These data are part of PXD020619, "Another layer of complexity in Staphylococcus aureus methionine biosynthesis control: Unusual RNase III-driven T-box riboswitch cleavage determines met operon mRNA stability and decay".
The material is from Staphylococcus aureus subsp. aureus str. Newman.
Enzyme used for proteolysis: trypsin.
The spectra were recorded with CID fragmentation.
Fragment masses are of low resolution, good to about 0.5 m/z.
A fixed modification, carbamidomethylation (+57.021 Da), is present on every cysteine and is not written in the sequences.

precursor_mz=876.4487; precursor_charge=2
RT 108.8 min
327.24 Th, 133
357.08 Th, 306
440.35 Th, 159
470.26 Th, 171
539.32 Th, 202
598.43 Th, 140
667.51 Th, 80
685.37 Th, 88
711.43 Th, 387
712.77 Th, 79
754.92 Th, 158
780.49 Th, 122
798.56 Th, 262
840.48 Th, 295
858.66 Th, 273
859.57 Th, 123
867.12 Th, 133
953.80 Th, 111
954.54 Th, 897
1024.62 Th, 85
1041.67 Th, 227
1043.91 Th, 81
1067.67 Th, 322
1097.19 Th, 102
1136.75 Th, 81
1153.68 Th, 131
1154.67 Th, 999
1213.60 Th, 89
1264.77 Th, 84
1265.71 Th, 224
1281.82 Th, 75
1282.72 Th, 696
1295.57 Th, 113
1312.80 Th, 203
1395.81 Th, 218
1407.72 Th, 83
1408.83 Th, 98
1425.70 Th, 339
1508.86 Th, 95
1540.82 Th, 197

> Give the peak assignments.
- y3+, 327.24
- b3+, 357.08
- y4+, 440.35
- b4+, 470.26
- y5+, 539.32
- b5+, 598.43
- b6-H2O+, 667.51
- b6+, 685.37
- y7+, 711.43
- y14++, 754.92
- b7-H2O+, 780.49
- b7+, 798.56
- y8+, 840.48
- y9+, 954.54
- b9-NH3+, 1024.62
- b9+, 1041.67
- y10+, 1067.67
- y11+, 1154.67
- b11+, 1213.60
- y12-H2O+, 1264.77
- y12-NH3+, 1265.71
- y12+, 1282.72
- b12+, 1312.80
- y13+, 1395.81
- b13-H2O+, 1407.72
- b13-NH3+, 1408.83
- b13+, 1425.70
- y14+, 1508.86
- b14+, 1540.82

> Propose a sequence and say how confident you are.
DQLLQSLNEGDVIDGK(+8)
Certainty: 0.99